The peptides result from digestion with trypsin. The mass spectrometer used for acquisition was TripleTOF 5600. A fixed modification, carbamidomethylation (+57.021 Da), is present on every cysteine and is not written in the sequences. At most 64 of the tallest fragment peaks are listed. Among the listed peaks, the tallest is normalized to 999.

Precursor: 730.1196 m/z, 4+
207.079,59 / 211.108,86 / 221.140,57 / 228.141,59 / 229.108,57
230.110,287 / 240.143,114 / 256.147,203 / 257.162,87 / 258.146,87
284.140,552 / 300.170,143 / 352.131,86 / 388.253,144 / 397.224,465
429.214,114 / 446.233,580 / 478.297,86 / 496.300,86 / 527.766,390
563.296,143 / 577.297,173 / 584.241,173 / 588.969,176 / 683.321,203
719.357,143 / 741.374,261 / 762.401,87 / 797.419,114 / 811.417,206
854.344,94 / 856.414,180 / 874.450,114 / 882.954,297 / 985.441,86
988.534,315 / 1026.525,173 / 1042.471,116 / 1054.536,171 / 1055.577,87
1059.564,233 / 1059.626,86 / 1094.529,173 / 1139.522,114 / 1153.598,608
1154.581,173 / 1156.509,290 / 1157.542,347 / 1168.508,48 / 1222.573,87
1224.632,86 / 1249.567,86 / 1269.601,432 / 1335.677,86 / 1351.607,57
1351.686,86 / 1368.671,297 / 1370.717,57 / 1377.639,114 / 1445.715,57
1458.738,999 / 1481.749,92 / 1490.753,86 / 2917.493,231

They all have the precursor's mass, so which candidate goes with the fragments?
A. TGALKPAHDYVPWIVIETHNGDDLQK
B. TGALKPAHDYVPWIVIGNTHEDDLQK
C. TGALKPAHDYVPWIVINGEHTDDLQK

The answer is C.

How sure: probable, 90%
Ion assignments: 388.253 -> y3, 719.357 -> y6, 856.414 -> y7, 985.441 -> y8, 1042.471 -> y9, 1156.509 -> y10, 1269.601 -> y11, 1368.671 -> y12, 1481.749 -> y13, 741.374 -> y13++, 882.954 -> y15++, 588.969 -> y15+++, 230.110 -> b3, 446.233 -> b9++, 1054.536 -> b10, 527.766 -> b10++, 1153.598 -> b11, 577.297 -> b11++, 258.146 -> y2-NH3, 1335.677 -> y23-H2O++, 874.450 -> b9-NH3, 1026.525 -> a10, 284.140 -> internal-PW, 300.170 -> internal-WI, 397.224 -> internal-PWI, 584.241 -> internal-PAHDY